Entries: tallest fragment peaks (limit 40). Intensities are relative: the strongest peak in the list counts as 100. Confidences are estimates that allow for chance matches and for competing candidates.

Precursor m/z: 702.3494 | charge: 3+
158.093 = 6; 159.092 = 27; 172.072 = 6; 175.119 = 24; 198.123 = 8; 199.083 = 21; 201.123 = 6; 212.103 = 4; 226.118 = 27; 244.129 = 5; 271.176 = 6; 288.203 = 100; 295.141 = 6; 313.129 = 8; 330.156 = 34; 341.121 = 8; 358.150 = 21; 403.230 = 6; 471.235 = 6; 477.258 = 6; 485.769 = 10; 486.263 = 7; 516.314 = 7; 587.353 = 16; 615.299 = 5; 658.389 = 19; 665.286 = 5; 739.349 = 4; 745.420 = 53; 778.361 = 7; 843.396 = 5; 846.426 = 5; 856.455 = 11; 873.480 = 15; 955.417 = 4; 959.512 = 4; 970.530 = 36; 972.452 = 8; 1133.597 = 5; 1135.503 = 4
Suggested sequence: [+57.0215]-NWIDKEEYPQSAAIDLR [90%]
PTMs: carbamidomethylation on the N-terminus
Calculated monoisotopic mass: 2104.0225 Da
Error: +1.8 ppm
Explained intensity: 84%
Bond coverage: 14 of 16
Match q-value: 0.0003
Neutral mass: 2104.026 Da
Residues whose order the peaks leave open: D4-E6
Fragment ions: y1 +R 175.119 | y2 +L 288.203 | y3 +D 403.230 | y4 +I 516.314 | y5 +A 587.353 | y6 +A 658.389 | y7 +S 745.420 | y8 +Q 873.480 | y9 +P 970.530 | y9²⁺ 485.769 | y10 +Y 1133.597 | b1 +[+57.0215]-N 172.072 | b2 +W 358.150 | b3 +I 471.235 | b6 +DKE 843.396 | b8 +EY 1135.503 | y1-NH3 158.093 | y2-NH3 271.176 | y8-NH3 856.455 | y9-NH3²⁺ 477.258 | b2-NH3 341.121 | b7-NH3 955.417 | a2 330.156 | PQ-CO internal 198.123 | PQ internal 226.118 | DK internal 244.129 | imm W 159.092

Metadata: The sample was prepared from Escherichia coli. The proteins were cleaved with trypsin. Note that the data were acquired on Q Exactive with HCD fragmentation.